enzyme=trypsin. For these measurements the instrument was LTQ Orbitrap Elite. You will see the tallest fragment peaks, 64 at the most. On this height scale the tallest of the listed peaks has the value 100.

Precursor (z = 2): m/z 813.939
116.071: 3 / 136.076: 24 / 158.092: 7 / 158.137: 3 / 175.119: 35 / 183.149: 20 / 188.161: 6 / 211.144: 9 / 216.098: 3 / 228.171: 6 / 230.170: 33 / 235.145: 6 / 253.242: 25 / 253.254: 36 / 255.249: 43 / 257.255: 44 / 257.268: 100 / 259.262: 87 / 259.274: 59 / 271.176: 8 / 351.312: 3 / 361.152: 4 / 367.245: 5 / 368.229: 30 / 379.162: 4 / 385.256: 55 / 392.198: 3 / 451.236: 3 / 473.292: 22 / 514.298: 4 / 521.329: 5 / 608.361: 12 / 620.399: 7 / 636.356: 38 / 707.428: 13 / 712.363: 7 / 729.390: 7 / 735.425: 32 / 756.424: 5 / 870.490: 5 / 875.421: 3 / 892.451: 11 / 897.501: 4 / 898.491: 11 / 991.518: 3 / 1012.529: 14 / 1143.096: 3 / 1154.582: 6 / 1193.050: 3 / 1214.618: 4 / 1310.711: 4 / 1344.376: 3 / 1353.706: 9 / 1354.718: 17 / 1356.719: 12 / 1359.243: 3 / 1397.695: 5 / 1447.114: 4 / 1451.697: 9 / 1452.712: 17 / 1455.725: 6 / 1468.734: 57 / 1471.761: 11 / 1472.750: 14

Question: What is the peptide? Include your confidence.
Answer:
* DK(tmt)YVYNTEPLR (0.99)

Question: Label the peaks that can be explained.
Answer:
m/z 175.119: y1
m/z 385.256: y3
m/z 514.298: y4
m/z 729.390: y6
m/z 892.451: y7
m/z 991.518: y8
m/z 1154.582: y9
m/z 756.424: y10++
m/z 473.292: b2
m/z 636.356: b3
m/z 735.425: b4
m/z 898.491: b5
m/z 1012.529: b6
m/z 158.092: y1-NH3
m/z 271.176: y2-NH3
m/z 367.245: y3-H2O
m/z 368.229: y3-NH3
m/z 712.363: y6-NH3
m/z 875.421: y7-NH3
m/z 608.361: a3
m/z 707.428: a4
m/z 870.490: a5
m/z 361.152: int(YNT-H2O)
m/z 379.162: int(YNT)
m/z 620.399: int(K(tmt)YV)
m/z 136.076: Y immonium
m/z 230.170: intact tag

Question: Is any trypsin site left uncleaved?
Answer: 1 altogether: after K2.

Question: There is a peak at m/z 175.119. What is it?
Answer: mz=175.119; ion=y1; description=the last residue (R), charge 1+

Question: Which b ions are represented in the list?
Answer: b2, b3, b4, b5 and b6.